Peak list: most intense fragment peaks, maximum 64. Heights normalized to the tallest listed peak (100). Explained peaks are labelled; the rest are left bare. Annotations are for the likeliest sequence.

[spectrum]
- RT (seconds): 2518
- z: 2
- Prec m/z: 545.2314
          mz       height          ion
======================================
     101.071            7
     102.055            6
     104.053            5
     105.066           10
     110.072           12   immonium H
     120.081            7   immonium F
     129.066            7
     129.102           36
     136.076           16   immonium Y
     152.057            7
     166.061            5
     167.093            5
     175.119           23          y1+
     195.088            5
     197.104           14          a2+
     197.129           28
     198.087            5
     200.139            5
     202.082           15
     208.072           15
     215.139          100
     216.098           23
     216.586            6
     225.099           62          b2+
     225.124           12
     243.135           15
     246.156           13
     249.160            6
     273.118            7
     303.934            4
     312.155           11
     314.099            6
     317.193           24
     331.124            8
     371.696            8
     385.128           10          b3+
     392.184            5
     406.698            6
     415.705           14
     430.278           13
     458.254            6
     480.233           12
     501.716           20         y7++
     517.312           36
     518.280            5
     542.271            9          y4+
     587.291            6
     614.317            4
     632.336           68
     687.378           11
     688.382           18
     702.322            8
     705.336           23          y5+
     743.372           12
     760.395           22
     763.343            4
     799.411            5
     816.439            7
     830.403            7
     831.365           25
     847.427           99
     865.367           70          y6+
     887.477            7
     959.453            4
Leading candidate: SHC[Carbamidomethyl]YGYFR (99%)
Formula: C49H64N14O13S
Precursor mass error: -1.4 ppm
Explained intensity: 25%
Backbone bonds with an ion: 5 of 7
Source protein: Regenerating islet-derived protein 4 (Reg4, Q9D8G5)
Protein's organism: Mus musculus
Further peaks fit a co-eluting peptide: MKEDEPWR [z=2] - 458.254 = y3+, 587.291 = y4+, 702.322 = y5+, 831.365 = y6+, 959.453 = y7+

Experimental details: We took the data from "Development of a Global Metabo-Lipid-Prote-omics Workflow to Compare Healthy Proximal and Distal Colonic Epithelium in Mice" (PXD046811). Source species: Mus musculus. Sample conditions: genotype: wild type; health: healthy. Proteins were subjected to digestion with trypsin. For these measurements the instrument was Q Exactive HF-X and fragmentation was done by HCD.